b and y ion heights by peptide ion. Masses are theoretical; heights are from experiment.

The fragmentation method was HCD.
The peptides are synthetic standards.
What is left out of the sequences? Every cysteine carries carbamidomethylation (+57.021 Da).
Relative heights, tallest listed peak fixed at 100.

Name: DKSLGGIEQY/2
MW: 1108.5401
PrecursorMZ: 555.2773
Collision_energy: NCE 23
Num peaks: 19
182.081 92 y1
244.129 19 b2
310.140 48 y2
331.161 6 b3
336.190 3 b7²⁺
400.711 20 b8²⁺
439.182 25 y3
444.245 44 b4
464.740 38 b9²⁺
501.267 17 b5
552.266 4 y4
558.288 15 b6
609.288 8 y5
666.309 33 y6
671.372 89 b7
779.393 6 y7
800.415 90 b8
866.425 15 y8
928.473 100 b9

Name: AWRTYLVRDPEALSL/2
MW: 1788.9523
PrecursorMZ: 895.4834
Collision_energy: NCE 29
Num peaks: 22
132.102 2 y1
219.134 7 y2
258.124 4 b2
414.225 8 b3
515.273 3 b4
523.798 3 b8²⁺
581.312 100 b9²⁺
629.350 24 y6
694.359 18 b11²⁺
729.878 5 b12²⁺
766.925 2 y13²⁺
786.420 9 b13²⁺
791.420 2 b6
829.936 10 b14²⁺
890.488 4 b7
900.479 2 y8
999.547 3 y9
1046.589 2 b8
1112.631 2 y10
1161.616 18 b9
1275.694 5 y11
1376.742 8 y12

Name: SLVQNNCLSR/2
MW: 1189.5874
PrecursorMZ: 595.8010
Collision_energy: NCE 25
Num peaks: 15
175.119 9 y1
201.123 76 b2
262.151 21 y2
300.192 31 b3
375.235 8 y3
428.250 8 b4
446.209 39 y7²⁺
495.743 100 y8²⁺
535.266 11 y4
542.293 6 b5
552.285 8 y9²⁺
649.309 18 y5
763.352 57 y6
891.410 73 y7
990.479 33 y8

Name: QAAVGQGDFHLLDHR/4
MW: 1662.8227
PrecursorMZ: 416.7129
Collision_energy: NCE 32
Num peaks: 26
156.593 2 y2²⁺
175.119 18 y1
200.103 9 b2
214.106 1 y3²⁺
264.149 1 y6³⁺
271.140 12 b3
312.178 100 y2
327.190 1 y5²⁺
351.514 1 y8³⁺
370.208 7 b4
370.521 1 y9³⁺
395.720 12 y6²⁺
427.205 8 y3
469.254 9 y7²⁺
526.767 2 y8²⁺
540.289 17 y4
555.278 11 y9²⁺
555.289 11 b6
612.310 1 b7
619.307 1 y10²⁺
619.320 1 b12²⁺
647.818 3 y11²⁺
653.373 21 y5
790.432 6 y6
937.500 1 y7
1109.549 1 y9

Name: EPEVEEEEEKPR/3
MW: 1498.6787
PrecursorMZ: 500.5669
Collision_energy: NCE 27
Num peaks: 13
175.119 10 y1
227.103 10 b2
272.172 16 y2
394.201 11 y6²⁺
400.267 8 y3
458.722 43 y7²⁺
523.243 100 y8²⁺
529.309 14 y4
572.778 47 y9²⁺
637.299 55 y10²⁺
658.352 10 y5
787.394 11 y6
1045.480 9 y8

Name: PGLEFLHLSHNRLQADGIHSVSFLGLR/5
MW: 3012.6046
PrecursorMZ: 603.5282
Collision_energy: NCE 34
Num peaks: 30
155.081 52 b2
175.119 52 y1
268.166 24 b3
288.203 7 y2
345.224 29 y3
397.208 17 b4
397.713 26 b7²⁺
454.255 9 b8²⁺
458.309 27 y4
508.288 23 y9²⁺
538.298 6 y15³⁺
544.277 17 b5
548.299 9 b14³⁺
593.341 13 y11²⁺
605.377 27 y5
610.320 18 b16³⁺
629.327 30 b17³⁺
650.854 9 y12²⁺
657.361 18 b6
674.033 12 y18³⁺
686.373 13 y13²⁺
692.409 100 y6
703.043 23 y19³⁺
740.738 13 y20³⁺
786.424 19 y21³⁺
791.477 43 y7
878.509 58 y8
943.487 35 b17²⁺
1000.029 8 b18²⁺
1015.568 12 y9

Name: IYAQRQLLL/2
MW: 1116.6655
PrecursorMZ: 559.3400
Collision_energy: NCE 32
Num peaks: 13
132.102 18 y1
245.186 60 y2
277.155 18 b2
348.192 3 b3
380.709 11 b6²⁺
632.352 9 b5
642.430 6 y5
760.410 29 b6
770.488 16 y6
841.525 100 y7
873.494 58 b7
986.578 13 b8
1004.589 38 y8

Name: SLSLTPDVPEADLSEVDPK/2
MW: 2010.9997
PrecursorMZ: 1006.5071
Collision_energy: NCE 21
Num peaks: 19
147.113 1 y1
201.123 2 b2
244.166 20 y2
359.193 7 y3
458.261 3 y4
502.287 40 b5
674.336 3 y6
714.367 2 b7
755.867 36 y14²⁺
787.420 2 y7
813.435 23 b8
902.447 2 y8
973.484 2 y9
1102.526 2 y10
1199.579 65 y11
1298.647 5 y12
1413.674 3 y13
1510.727 100 y14
1768.849 3 b17

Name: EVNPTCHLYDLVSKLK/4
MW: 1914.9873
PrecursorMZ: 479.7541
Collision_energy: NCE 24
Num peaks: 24
147.113 3 y1
229.118 4 b2
260.197 1 y2
287.700 1 y5²⁺
343.161 1 b3
344.242 2 y6²⁺
401.755 1 y7²⁺
459.252 2 y11³⁺
475.324 9 y4
483.287 2 y8²⁺
492.934 7 y12³⁺
525.285 100 y13³⁺
539.829 1 y9²⁺
563.299 26 y14³⁺
574.392 5 y5
608.358 1 y10²⁺
615.266 1 b10²⁺
687.476 1 y6
688.374 3 y11²⁺
738.898 4 y12²⁺
787.424 2 y13²⁺
802.503 2 y7
844.445 2 y14²⁺
965.567 2 y8

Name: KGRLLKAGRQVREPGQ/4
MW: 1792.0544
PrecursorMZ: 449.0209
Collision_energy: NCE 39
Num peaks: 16
147.076 87 y1
186.124 9 b2
204.098 9 y2
301.151 22 y3
327.554 7 b9³⁺
403.263 8 b11³⁺
485.265 21 y8²⁺
549.294 80 y10²⁺
549.669 10 b15³⁺
555.660 100 y15³⁺
568.393 36 b5
613.342 30 y11²⁺
669.884 10 y12²⁺
685.363 11 y6
726.426 12 y13²⁺
813.421 17 y7

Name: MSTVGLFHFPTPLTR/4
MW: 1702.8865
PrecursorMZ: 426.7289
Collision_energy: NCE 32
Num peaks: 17
175.119 20 y1
219.080 19 b2
243.655 27 y4²⁺
276.167 27 y2
320.127 7 b3
389.251 41 y3
437.218 11 b8²⁺
476.217 3 b5
486.303 100 y4
510.752 7 b9²⁺
587.351 3 y5
643.356 4 y11²⁺
684.404 18 y6
831.472 6 y7
873.429 8 b8
968.531 3 y8
1020.497 2 b9

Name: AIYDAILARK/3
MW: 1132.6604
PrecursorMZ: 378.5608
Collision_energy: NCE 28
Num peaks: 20
147.113 3 y1
185.128 27 b2
187.629 1 y3²⁺
244.171 6 y4²⁺
300.713 7 y5²⁺
303.214 5 y2
336.232 27 y6²⁺
348.192 1 b3
374.251 40 y3
393.745 22 y7²⁺
463.219 9 b4
475.277 59 y8²⁺
487.335 100 y4
531.819 4 y9²⁺
534.256 2 b5
600.419 32 y5
647.340 1 b6
671.456 50 y6
786.483 40 y7
949.547 4 y8

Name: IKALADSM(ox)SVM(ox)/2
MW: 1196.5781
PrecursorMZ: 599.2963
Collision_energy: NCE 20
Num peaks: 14
166.053 100 y1
242.186 15 b2
265.122 13 y2
313.223 7 b3
352.154 7 y3
426.307 12 b4
497.345 18 b5
586.221 12 y5
612.372 13 b6
701.248 6 y6
772.285 13 y7
846.439 6 b8
956.406 5 y9
1032.539 23 b10

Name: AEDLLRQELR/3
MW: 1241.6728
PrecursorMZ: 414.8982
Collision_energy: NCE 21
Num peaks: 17
175.119 1 y1
201.087 13 b2
288.203 3 y2
316.114 2 b3
349.695 1 b6²⁺
351.206 3 y5²⁺
407.748 6 y6²⁺
413.725 1 b7²⁺
417.246 1 y3
429.198 1 b4
464.290 9 y7²⁺
478.246 1 b8²⁺
521.804 100 y8²⁺
542.282 1 b5
545.304 1 y4
586.325 25 y9²⁺
698.383 1 b6